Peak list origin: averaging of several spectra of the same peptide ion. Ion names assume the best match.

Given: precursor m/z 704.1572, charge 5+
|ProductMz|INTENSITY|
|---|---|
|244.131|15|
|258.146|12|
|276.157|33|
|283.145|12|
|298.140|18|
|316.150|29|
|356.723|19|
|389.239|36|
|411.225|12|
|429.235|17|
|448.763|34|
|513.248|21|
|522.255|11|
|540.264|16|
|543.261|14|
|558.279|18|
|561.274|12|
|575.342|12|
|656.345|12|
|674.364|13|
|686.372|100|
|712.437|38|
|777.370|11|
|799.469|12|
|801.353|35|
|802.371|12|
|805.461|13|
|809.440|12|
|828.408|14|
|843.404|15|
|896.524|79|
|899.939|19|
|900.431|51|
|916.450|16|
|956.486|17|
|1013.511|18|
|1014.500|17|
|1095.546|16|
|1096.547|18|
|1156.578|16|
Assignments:
mz,ion
801.353,y7
900.431,y8 +V
1013.511,y9 +L
843.404,y15^2
899.939,y16^2 +I
777.370,y14-NH3^2
558.279,b5-NH3
686.372,b6-NH3
799.469,b7-NH3
1014.500,y9 isotope
Proposed sequence: IKAMMKLGAM(ox)ATIN(deam)QVIDQETAQLVAEEMGHK [doubtful, 35%]; alternatively IKAMM(ox)KLGAMATIN(deam)QVIDQETAQLVAEEMGHK [doubtful, 10%]; alternatively IKAM(ox)MKLGAMATIN(deam)QVIDQETAQLVAEEMGHK [doubtful, 10%]; alternatively other [tentative, 45%]
Positional isomers that this scan does not fully resolve.

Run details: The analysed material came from Escherichia coli. Precursor fragmentation: HCD.